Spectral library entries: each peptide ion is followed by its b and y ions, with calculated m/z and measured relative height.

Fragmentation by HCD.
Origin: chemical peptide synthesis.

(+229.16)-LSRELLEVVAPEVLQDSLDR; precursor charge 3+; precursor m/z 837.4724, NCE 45
535.8240	100 (b7++);
175.1190	68 (y1);
490.2620	60 (y4);
1070.6407	45 (b7);
585.3582	29 (b8++);
1171.5953	18 (y10);
471.3027	17 (b6++);
670.4109	16 (b10++);
634.8924	15 (b9++);
846.4316	15 (y7);
945.5000	14 (y8);
358.2186	12 (b4++);
414.7607	11 (b5++);
605.2889	11 (y5);
1169.7091	11 (b8);
343.2543	10 (b1);
733.3475	10 (y6);
1074.5426	9 (y9);
293.6974	8 (b3++);
941.5981	8 (b6);
290.1459	6 (y2);
828.5141	6 (b5);
430.2863	5 (b2);
1268.7776	5 (b9);
403.2299	4 (y3);
1341.7009	4 (y12);
1339.8147	3 (b10);
202.1186	2 (y3++);
889.5349	1 (b14++);
1440.7693	1 (y13);
1565.9100	1 (b12)

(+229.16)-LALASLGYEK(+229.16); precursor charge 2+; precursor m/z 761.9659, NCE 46
414.2914	100 (b2);
343.2543	88 (b1);
527.3754	51 (b3);
598.4125	33 (b4);
376.2757	31 (y1);
685.4446	22 (b5);
505.3183	15 (y2);
725.4031	15 (y4);
668.3817	6 (y3);
838.4872	6 (y5);
855.5501	6 (b7);
925.5192	6 (y6);
996.5563	4 (y7);
798.5287	3 (b6);
1018.6135	1 (b8);
1109.6404	1 (y8);
1180.6775	1 (y9)

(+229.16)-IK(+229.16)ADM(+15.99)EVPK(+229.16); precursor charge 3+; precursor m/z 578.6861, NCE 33
443.7917	100 (b4++);
473.3285	64 (y2);
581.8307	28 (b6++);
631.3649	19 (b7++);
572.3969	9 (y3);
237.1679	6 (y2++);
376.2757	6 (y1);
848.4749	6 (y5);
343.2543	4 (b1);
350.7597	4 (b2++);
386.2783	4 (b3++);
517.3094	4 (b5++);
696.4020	3 (y8++);
701.4395	3 (y4)

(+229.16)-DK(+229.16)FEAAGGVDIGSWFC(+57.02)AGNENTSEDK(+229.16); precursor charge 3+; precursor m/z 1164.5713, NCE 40
724.8929	100 (b10++);
376.2757	70 (y1);
617.8452	36 (b8++);
809.9457	21 (b12++);
489.7867	20 (b4++);
707.3773	19 (y4);
345.1971	17 (b1);
922.4679	17 (y6);
589.3345	16 (b7++);
808.4250	16 (y5);
978.5660	16 (b4);
1120.6403	15 (b6);
1234.6832	14 (b8);
1448.7786	14 (b10);
560.8238	12 (b6++);
1049.6031	12 (b5);
1222.5750	12 (y9);
1293.6121	12 (y10);
620.3453	10 (y3);
781.4349	10 (b11++);
1333.7516	10 (b9);
491.3027	9 (y2);
702.4550	9 (b2);
667.3795	7 (b9++)

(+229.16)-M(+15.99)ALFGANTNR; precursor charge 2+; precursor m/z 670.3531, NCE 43
175.1190	100 (y1);
963.5007	32 (y9);
632.3110	24 (y6);
289.1619	21 (y2);
779.3795	16 (y7);
377.2056	12 (b1);
390.2096	12 (y3);
448.2427	11 (b2);
561.3268	10 (b3);
575.2896	9 (y5);
892.4636	9 (y8);
504.2525	8 (y4)

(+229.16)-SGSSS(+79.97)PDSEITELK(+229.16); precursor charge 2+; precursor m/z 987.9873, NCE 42
376.2757	100 (y1);
489.3598	50 (y2);
461.2557	49 (b3);
719.4501	37 (y4);
317.2022	31 (b1);
374.2237	26 (b2);
548.2878	19 (b4);
618.4024	19 (y3);
832.5341	17 (y5);
1048.6088	13 (y7);
1260.6885	4 (y9)

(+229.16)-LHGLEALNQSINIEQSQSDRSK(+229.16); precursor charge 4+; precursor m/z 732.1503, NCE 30
425.7528	100 (b6++);
760.8970	90 (y11++);
860.9550	72 (y13++);
817.4390	49 (y12++);
647.3334	42 (y9++);
390.2343	41 (b5++);
982.0057	38 (y15++);
924.9843	28 (y14++);
539.3163	26 (b8++);
603.3456	25 (b9++);
703.8755	24 (y10++);
850.4984	22 (b6);
963.5825	17 (b7);
482.2949	16 (b7++);
646.8616	15 (b10++);
582.8121	12 (y8++);
779.4613	12 (b5);
1077.6254	9 (b8);
325.7130	8 (b4++);
760.4252	8 (b12++);
269.1710	6 (b3++);
480.3132	6 (b2);
518.7828	6 (y7++);
537.3347	6 (b3);
650.4187	6 (b4);
1038.5477	6 (y16++);
816.9672	5 (b13++);
619.4089	4 (y3);
1074.0663	3 (y17++);
310.2081	2 (y3++);
343.2543	2 (b1);
411.2375	2 (y5++);
475.2668	2 (y6++);
574.3057	2 (y13+++);
703.4037	2 (b11++);
1205.6840	2 (b9);
1293.6597	2 (y9);
240.6602	1 (b2++);
376.2757	1 (y1);
463.3078	1 (y2);
716.3800	1 (y17+++);
1036.5585	1 (y7);
1164.6171	1 (y8);
1292.7161	1 (b10)

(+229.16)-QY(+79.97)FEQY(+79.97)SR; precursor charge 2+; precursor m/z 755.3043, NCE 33
175.1190	100 (y1);
877.3694	82 (b4);
358.2288	78 (b1);
1005.4280	64 (b5);
633.2392	61 (y4);
601.2584	52 (b2);
748.3268	51 (b3);
262.1510	48 (y2);
505.1806	36 (y3);
909.3502	32 (y6);
1152.3799	29 (y7);
1248.4576	20 (b6);
762.2818	15 (y5)

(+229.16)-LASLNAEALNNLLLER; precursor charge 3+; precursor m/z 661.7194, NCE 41
728.4504	100 (b5);
175.1190	99 (y1);
501.3234	87 (b3);
614.4075	62 (b4);
414.2914	42 (b2);
871.4996	35 (y7);
799.4875	34 (b6);
343.2543	31 (b1);
530.3297	30 (y4);
928.5301	29 (b7);
1055.6207	26 (y9);
999.5672	23 (b8);
757.4567	21 (y6);
984.5837	20 (y8);
417.2456	19 (y3);
304.1616	10 (y2)

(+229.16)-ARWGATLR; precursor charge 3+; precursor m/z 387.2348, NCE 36
175.1190	100 (y1);
517.3093	80 (y5);
389.2507	39 (y3);
703.3886	37 (y6);
436.7506	31 (b6++);
229.1579	30 (b2++);
460.2878	30 (y4);
301.2073	24 (b1);
288.2030	18 (y2);
386.2268	18 (b5++);
350.7083	10 (b4++);
872.4940	6 (b6);
430.2485	5 (y7++);
771.4464	3 (b5);
230.6475	2 (y4++);
322.1975	2 (b3++)

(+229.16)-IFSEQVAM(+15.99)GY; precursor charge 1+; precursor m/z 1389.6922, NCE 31
834.4559	100 (b5);
933.5243	77 (b6);
1004.5614	64 (b7);
706.3973	40 (b4);
343.2543	23 (b1);
490.3227	19 (b2);
577.3547	13 (b3);
1151.5968	8 (b8);
386.1380	2 (y3);
1208.6183	2 (b9)

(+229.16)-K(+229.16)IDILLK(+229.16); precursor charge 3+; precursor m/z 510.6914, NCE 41
408.2732	100 (b3++);
376.2757	24 (y1);
489.3598	23 (y2);
521.3572	16 (b5++);
602.4438	14 (y3);
715.5280	14 (y4);
815.5391	13 (b3);
464.8152	12 (b4++);
294.2177	9 (b1++);
587.4281	5 (b1);
830.5549	5 (y5);
928.6232	5 (b4);
1041.7073	5 (b5);
943.6389	4 (y6);
350.7597	3 (b2++);
577.8993	2 (b6++)

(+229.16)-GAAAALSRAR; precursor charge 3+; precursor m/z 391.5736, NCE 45
429.2659	100 (b3);
175.1190	74 (y1);
358.2288	72 (b2);
500.3030	57 (b4);
287.1917	22 (b1);
246.1561	19 (y2);
571.3401	17 (b5);
684.4242	6 (b6);
245.1482	4 (y4++);
372.7274	4 (y7++);
673.4104	4 (y6);
408.2459	3 (y8++);
489.2892	3 (y4);
744.4475	3 (y7);
201.6322	2 (y3++);
337.2088	2 (y6++);
602.3733	2 (y5)

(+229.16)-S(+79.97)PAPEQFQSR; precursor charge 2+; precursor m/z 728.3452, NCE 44
175.1190	100 (y1);
665.3365	61 (y5);
397.1686	56 (b1);
891.4319	53 (y7);
1059.5217	52 (y9);
537.2780	38 (y4);
565.2584	26 (b3);
262.1510	23 (y2);
962.4690	15 (y8);
390.2096	13 (y3);
794.3792	12 (y6);
446.2196	4 (y7++);
791.3538	4 (b5)